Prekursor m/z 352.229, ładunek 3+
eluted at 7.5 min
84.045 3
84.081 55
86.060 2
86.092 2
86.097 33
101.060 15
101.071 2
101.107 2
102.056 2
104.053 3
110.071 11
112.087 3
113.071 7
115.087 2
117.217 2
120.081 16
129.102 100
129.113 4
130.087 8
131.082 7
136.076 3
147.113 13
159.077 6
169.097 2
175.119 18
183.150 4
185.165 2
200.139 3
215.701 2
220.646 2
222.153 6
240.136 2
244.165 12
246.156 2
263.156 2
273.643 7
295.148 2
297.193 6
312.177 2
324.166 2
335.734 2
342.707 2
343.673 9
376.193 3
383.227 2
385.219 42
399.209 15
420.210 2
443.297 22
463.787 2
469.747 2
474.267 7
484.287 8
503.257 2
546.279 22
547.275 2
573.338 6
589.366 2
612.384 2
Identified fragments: 147.11 y1 +K, 443.30 y4 +PAK, 222.15 y4 2+, 335.73 y6 2+ +VK, 385.22 b3 +RID, 484.29 b4 +V, 612.38 b5 +K, 129.10 y1-H2O, 130.09 y1-NH3, 129.11 a1, 297.19 internal KPA, 84.08 immonium K-NH3, 86.10 immonium L/I, 101.11 immonium K, 112.09 immonium R-NH3
Rank 1: RIDVKPAKK (confidence 0.90)
Mods: none
Chemical formula: C47H87N15O12
Monoisotopic mass: 1053.6659 Da
Residues the ladder does not order: R1-D3, P6-K8

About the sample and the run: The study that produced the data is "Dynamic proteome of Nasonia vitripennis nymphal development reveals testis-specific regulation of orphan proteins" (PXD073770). Organism: Nasonia vitripennis. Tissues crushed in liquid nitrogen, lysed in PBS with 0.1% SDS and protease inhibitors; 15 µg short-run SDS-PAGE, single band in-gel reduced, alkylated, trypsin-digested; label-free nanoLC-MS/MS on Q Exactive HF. The protease here was trypsin. Instrument = Q Exactive HF.